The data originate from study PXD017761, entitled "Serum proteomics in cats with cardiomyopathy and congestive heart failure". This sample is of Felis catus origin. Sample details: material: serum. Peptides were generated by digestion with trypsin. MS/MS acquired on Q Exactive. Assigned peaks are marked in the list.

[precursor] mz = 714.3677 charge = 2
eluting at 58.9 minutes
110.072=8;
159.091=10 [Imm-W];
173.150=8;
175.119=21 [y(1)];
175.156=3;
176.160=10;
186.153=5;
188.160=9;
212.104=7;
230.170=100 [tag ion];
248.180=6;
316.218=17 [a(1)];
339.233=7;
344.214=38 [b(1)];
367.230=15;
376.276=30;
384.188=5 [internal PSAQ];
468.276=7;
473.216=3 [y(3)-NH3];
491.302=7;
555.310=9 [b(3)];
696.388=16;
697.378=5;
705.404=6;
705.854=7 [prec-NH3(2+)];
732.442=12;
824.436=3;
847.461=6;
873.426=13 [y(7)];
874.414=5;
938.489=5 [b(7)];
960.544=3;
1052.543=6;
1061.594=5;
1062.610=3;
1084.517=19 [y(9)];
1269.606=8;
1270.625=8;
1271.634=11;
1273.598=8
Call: [TMT6plex]-NPNPSAQWER
Probability: 90%
Formula: C59[13C]4H95N18[15N]O19 | Calculated monoisotopic mass: 1426.7156 Da | Intensity explained: 52% | Cleavages seen: 4 of 9 | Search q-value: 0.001 | Taxon: Felis catus | Precursor neutral mass: 1426.721 Da | Order not shown by the fragments: P2-N3, P4-Q7, W8-E9